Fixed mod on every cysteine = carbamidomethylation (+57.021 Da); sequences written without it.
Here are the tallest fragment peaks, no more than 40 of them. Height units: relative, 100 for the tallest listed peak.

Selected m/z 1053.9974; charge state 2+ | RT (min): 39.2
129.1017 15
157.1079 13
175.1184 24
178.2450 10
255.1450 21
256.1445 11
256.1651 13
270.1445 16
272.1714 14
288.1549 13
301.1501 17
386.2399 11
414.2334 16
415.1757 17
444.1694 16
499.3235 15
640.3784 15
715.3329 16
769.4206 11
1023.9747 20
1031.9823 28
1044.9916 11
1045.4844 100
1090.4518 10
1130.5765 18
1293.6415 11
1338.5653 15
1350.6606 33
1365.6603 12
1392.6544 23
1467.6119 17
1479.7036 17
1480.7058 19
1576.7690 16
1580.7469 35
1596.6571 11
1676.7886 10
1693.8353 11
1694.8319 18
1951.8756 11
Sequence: RGVVVEEFTGTGCPWCPR (confidence 90%)
Elemental formula: C91H139N27O27S2
Theoretical neutral mass: 2105.9775 Da
Precursor error: +1.3 ppm
Matched intensity: 47%
Bond coverage: 7 of 17
Stretches of unproven order: R1-V5, F8-T9, G10-C13, P14-C16
Identified fragments:
ion	m/z
y1	175.1184
y2	272.1714
y5	715.3329
y9	1090.4518
y11	1338.5653
y12	1467.6119
y13	1596.6571
b6	640.3784
b7	769.4206
b13	1392.6544
y1-H2O	157.1079
y2-NH3	255.1450
y3-NH3	415.1757
p-H2O^2	1044.9916
p-NH3^2	1045.4844
int. GVV	256.1651
int. CPW	444.1694
Probably mixed in: KGDILTEGYATENGELALGR, charge 2, m/z 1054.03; its peaks: b3 301.1501, b4 414.2334, y11 1130.5765, y12 1293.6415, y13 1350.6606, y14 1479.7036, y15 1580.7469, y16 1693.8353

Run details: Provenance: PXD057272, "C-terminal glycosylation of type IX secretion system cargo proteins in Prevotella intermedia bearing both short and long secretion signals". Organism of origin: Prevotella intermedia ATCC 25611 = DSM 20706. Recorded for this sample: strain: ATCC 25611; medium: brain-heart infusion and tryptic soy broth with hemin, vitamin K and cysteine; time: 24 h growth. Enzyme used for proteolysis: trypsin. The data come from Orbitrap Fusion Lumos.